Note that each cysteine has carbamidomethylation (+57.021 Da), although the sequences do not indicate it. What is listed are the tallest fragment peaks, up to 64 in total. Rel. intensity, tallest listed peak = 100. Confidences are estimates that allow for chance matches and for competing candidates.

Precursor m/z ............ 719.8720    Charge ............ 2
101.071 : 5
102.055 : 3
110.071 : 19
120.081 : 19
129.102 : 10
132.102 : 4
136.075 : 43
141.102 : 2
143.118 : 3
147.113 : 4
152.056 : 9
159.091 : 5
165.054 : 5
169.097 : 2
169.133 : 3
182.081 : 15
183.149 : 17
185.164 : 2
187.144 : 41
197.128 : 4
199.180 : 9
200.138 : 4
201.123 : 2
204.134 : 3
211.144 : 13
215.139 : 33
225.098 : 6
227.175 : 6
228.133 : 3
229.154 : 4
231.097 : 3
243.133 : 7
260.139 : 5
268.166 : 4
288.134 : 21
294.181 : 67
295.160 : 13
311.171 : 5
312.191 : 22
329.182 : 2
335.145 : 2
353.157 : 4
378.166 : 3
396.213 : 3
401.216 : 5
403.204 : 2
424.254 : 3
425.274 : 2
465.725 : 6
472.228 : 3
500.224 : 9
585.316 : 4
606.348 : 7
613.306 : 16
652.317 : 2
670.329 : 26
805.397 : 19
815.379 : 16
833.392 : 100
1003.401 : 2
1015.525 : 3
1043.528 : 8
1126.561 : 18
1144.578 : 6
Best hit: HSQFIGYPITLY [secure]
PTMs: none
Mass error: +0.1 ppm
Matched intensity: 78%
Bond coverage: 10 of 11
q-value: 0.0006
Taxon: Mus musculus
Precursor neutral mass: 1437.729 Da
Termini: one end was not made by the enzyme
Stretches of unproven order: H1-S2
Assignments:
- 182.08: y1
- 396.21: y3
- 606.35: y5
- 225.10: b2
- 353.16: b3
- 500.22: b4
- 613.31: b5
- 670.33: b6
- 833.39: b7
- 465.73: b8^2
- 1043.53: b9
- 1144.58: b10
- 335.15: b3-H2O
- 652.32: b6-H2O
- 815.38: b7-H2O
- 1126.56: b10-H2O
- 472.23: a4
- 585.32: a5
- 805.40: a7
- 183.15: internal PI-CO
- 187.14: internal IT-CO
- 197.13: internal IT-H2O
- 211.14: internal PI
- 215.14: internal IT
- 294.18: internal PIT-H2O
- 312.19: internal PIT
- 425.27: internal PITL
- 101.07: immonium Q
- 110.07: immonium H
- 120.08: immonium F
- 136.08: immonium Y

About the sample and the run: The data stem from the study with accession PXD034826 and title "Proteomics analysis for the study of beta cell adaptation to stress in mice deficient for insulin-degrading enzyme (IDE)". The analysed material came from Mus musculus. enzyme=trypsin. MS used: timsTOF. Note that fragments of known charge are reported as if singly charged.